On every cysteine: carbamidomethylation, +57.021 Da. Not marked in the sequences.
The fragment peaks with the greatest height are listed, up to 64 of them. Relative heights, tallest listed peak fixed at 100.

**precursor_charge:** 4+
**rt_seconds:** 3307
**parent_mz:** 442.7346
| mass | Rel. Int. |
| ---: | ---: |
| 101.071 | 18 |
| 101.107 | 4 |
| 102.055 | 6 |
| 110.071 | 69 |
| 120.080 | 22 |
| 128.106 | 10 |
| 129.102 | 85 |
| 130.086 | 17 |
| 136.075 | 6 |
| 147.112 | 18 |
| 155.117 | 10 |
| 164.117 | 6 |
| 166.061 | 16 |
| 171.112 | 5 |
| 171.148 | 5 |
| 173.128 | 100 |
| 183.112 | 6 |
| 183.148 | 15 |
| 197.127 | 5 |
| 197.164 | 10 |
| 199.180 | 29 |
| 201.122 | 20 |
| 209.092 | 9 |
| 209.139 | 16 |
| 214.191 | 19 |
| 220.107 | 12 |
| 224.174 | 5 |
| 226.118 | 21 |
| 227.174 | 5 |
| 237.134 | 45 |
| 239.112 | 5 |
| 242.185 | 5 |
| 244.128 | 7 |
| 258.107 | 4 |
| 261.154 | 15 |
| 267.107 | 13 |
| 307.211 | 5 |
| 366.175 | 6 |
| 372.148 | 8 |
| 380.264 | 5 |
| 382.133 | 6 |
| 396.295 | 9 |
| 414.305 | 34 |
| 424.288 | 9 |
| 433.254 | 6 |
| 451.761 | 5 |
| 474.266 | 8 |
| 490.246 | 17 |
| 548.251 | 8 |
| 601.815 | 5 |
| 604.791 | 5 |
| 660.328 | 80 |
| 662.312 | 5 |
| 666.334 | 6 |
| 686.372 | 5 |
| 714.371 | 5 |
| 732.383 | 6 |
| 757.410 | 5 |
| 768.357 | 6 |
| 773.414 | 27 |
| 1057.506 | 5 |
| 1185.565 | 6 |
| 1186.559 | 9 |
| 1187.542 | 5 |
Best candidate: TVVHEDNAAIRGMINK
Posterior probability: 90%
Modifications: none
Elemental formula: C74H126N24O24S
Theoretical neutral mass: 1766.9098 Da
Precursor error: -0.3 ppm
Explained intensity: 41%
From protein: Large ribosomal subunit protein uL30 (rpmD, P19947)
Residues: 34-49
Neutral mass: 1766.909 Da
Cleavage: one end was not made by the enzyme
Fragment annotation: immonium K (101.107), immonium E (102.055), immonium H (110.071), y1-H2O (129.102), y1-NH3 (130.086), y1 (147.112), a2 (173.128), b2-H2O (183.112), b2 (201.122), y2-NH3 (244.128), y2 (261.154), int VHE (366.175), int DNAA (372.148), int HED (382.133), y8 2+ (451.761), y13 3+ (490.246), y11 2+ (601.815), y12 2+ (666.334)

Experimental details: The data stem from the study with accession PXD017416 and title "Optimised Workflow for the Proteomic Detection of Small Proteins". The sample was obtained from Bacillus subtilis subsp. subtilis str. 168. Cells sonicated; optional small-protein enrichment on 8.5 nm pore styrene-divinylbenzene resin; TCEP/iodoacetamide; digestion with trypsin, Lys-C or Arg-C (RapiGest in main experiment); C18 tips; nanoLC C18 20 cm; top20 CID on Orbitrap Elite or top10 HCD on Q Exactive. Experimental condition: strain: 168 trp+; material: cells (intracellular proteins); extract: Lys-C digest; method: Q Exactive, HCD. The proteins underwent trypsin digestion. Fragmentation method: HCD.